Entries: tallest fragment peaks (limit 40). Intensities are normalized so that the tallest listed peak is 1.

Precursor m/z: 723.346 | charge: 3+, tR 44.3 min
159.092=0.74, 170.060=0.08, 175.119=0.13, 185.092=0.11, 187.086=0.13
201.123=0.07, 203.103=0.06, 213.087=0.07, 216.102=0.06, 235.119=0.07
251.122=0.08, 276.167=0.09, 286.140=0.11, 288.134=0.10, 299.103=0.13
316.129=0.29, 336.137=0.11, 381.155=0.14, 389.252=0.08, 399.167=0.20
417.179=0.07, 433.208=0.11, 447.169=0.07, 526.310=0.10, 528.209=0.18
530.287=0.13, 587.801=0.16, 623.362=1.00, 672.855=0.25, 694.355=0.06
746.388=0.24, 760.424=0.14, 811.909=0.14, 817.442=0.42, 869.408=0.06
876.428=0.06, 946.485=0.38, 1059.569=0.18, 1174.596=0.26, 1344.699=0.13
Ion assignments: y1 175.119, y2 276.167, y3 389.252, y4 526.310, y5 623.362, y6 760.424, y7 817.442, y8 946.485, y9 1059.569, y9^2 530.287, y10 1174.596, y10^2 587.801, y12 1344.699, y12^2 672.855, y13^2 746.388, y14^2 811.909, y15^2 876.428, b3 417.179, b2-H2O 213.087, b3-H2O 399.167, b4-H2O 528.209, a2 203.103, internal-HP 235.119, internal-GID 286.140, internal-TW 288.134, internal-WE 316.129, internal-MFG 336.137, internal-FGID 433.208, internal-WEM 447.169, imm. W 159.092
Candidate: ETWEMFGIDIEGHPHLTR
Est. probability: 0.99
Not ruled out: n/a
Modifications: none
Calculated monoisotopic mass: 2167.0157 Da
Explained intensity: 87%
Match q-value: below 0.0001
Observed mass: 2167.016 Da

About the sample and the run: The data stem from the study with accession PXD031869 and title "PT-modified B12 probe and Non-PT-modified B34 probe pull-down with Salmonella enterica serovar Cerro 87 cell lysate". Sampled organism(s): Salmonella enterica subsp. enterica serovar Cerro. Conditions of this sample: strain: Cerro 87; material: cell lysate pull-down; medium: LB; treatment: PT-modified DNA probe B12 pull-down. Proteins were subjected to digestion with trypsin. The instrument was Q Exactive.